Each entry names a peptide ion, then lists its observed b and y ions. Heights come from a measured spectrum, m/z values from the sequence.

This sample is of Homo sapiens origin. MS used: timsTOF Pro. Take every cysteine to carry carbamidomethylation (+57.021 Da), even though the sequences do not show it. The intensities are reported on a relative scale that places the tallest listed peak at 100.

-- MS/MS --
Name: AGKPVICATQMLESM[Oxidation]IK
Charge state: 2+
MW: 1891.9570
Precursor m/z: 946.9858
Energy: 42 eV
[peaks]
453.282/100 b5+
494.264/70 y4+
566.366/81 b6+
623.307/66 y5+
726.397/92 b7+
736.391/91 y6+
867.431/60 y7+
898.482/36 b9+
995.490/12 y8+
1096.538/29 y9+
1167.575/48 y10+
1270.665/40 b12+
1327.605/45 y11+
1539.758/71 y13+

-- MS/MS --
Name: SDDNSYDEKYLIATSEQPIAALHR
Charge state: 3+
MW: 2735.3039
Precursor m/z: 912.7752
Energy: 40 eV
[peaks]
203.066/18 b2+
318.093/59 b3+
389.240/40 y7++
425.262/29 y3+
432.136/12 b4+
453.269/42 y8++
496.299/32 y4+
517.791/37 y9++
519.168/25 b5+
527.702/54 b9++
561.307/30 y10++
567.336/22 y5+
611.831/47 y11++
647.349/27 y12++
680.420/31 y6+
682.231/25 b6+
703.891/41 y13++
722.317/30 b12++
757.836/26 b13++
760.433/29 y14++
777.473/100 y7+
797.258/13 b7+
808.360/30 b14++
851.876/43 b15++
905.532/25 y8+
916.397/31 b16++
926.301/24 b8+
970.534/23 y17++
1034.574/12 y9+
1085.495/12 b19++
1121.606/6 y10+
1153.095/47 y20++
1217.459/18 b10+
1222.654/5 y11+
1293.691/15 y12+
1330.543/24 b11+
1443.627/20 b12+

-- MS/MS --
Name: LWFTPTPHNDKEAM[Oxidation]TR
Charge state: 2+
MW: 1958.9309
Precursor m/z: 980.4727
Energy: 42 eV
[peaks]
276.167/71 y2+
751.377/44 y6+
866.404/68 y7+
980.447/47 y8+
980.499/85 b8+
1214.558/70 y10+
1315.606/100 y11+
1337.664/47 b11+
1412.659/48 y12+